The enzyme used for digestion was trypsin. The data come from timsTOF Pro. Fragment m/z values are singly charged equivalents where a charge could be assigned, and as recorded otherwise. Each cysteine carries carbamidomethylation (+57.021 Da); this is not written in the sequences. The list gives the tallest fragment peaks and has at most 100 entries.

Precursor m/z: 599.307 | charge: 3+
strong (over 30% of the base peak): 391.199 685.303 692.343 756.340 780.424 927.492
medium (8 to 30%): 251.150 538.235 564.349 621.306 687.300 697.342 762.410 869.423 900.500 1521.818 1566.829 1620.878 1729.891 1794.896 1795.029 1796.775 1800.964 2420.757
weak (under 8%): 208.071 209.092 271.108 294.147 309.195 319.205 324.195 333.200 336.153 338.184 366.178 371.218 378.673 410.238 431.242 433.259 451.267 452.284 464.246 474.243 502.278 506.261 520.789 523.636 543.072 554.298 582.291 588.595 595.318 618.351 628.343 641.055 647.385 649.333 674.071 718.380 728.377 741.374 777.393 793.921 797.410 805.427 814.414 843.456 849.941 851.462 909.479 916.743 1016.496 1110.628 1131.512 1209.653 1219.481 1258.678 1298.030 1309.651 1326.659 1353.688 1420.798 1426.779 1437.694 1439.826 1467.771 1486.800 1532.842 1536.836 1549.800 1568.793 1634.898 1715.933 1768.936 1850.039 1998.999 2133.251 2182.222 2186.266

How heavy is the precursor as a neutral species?
M = (m/z − 1.00728) × 3 = 1794.899 Da.

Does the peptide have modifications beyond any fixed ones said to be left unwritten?
Yes, record oxidation on M12 and oxidation on M14.

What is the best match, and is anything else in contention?
IHSLITDFLAFM(ox)PM(ox)K, 0.99

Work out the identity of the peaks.
251.150 [b2]; 294.147 [y2]; 324.195 [b6-18(2+)]; 333.200 [b6(2+)]; 338.184 [b3]; 378.673 [y6(2+)]; 391.199 [y3]; 433.259 [b4-18]; 451.267 [b4]; 464.246 [b8(2+)]; 520.789 [b9(2+)]; 538.235 [y4]; 564.349 [b5]; 621.306 [y5-64]; 647.385 [b6-18]; 685.303 [y5]; 692.343 [y6-64]; 756.340 [y6]; 762.410 [b7-18]; 780.424 [b7]; 805.427 [y7-64]; 869.423 [y7]; 909.479 [b8-18]; 927.492 [b8]; 1016.496 [y8]; 1131.512 [y9]; 1258.678 [b11]